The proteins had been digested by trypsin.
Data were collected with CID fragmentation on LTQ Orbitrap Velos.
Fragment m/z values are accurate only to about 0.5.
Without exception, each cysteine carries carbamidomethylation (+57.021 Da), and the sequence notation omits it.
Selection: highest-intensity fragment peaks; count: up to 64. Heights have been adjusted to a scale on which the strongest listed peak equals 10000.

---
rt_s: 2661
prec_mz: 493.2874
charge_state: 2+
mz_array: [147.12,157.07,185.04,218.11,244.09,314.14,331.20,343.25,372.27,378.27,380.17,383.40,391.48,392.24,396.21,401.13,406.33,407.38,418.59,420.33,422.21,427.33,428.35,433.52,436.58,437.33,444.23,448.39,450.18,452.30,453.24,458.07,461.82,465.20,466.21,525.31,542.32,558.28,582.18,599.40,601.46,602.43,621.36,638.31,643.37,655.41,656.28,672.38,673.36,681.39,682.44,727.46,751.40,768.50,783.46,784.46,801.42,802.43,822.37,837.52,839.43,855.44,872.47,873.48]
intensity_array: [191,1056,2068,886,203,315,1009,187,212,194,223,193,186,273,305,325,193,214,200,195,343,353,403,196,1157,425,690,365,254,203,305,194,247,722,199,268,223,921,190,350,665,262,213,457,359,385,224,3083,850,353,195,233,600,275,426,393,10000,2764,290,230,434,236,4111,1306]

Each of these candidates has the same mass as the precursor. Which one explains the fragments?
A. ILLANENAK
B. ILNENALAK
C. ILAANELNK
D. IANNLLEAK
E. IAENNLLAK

Final answer: E, IAENNLLAK.

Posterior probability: 99%
Fragment matches: 801.42 -> y7; 872.47 -> y8; 672.38 -> y6; 802.43 -> y7+i; 185.04 -> b2; 873.48 -> y8+i; 436.58 -> y8(2+); 157.07 -> a2; 331.20 -> y3; 558.28 -> y5; 218.11 -> y2; 673.36 -> y6+i; 444.23 -> y4; 751.40 -> b7-NH3; 638.31 -> b6-NH3; 839.43 -> b8; 783.46 -> y7-H2O; 427.33 -> y4-NH3; 822.37 -> b8-NH3; 768.50 -> b7; 855.44 -> y8-NH3; 542.32 -> b5; 147.12 -> y1